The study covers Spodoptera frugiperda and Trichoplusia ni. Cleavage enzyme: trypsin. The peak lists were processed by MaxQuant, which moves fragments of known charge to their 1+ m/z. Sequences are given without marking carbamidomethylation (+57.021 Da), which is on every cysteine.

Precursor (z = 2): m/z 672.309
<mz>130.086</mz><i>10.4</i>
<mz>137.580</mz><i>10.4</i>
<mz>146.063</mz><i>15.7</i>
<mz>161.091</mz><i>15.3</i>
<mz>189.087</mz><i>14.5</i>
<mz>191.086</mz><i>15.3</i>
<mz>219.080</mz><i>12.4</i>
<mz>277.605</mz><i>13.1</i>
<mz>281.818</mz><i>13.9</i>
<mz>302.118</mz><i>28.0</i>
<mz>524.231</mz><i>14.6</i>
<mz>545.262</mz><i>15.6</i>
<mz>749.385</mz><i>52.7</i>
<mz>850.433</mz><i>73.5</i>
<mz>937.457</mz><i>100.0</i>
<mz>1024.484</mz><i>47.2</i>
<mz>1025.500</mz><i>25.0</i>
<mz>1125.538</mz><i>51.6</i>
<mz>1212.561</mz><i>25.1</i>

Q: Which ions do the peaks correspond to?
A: 749.385 is y7, 850.433 is y8, 937.457 is y9, 1024.484 is y10, 1125.538 is y11, 1212.561 is y12, 219.080 is b2, 130.086 is y1-NH3, 302.118 is b3-H2O, 191.086 is a2, 161.091 is ST-CO internal, 189.087 is ST internal

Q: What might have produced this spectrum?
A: MSTSSTSSNNSIK
P(correct): 0.99

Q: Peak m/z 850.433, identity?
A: You are looking at y8 at m/z 850.433, which corresponds to the last 8 residues (TSSNNSIK), charge 1+.

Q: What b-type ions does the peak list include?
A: b2.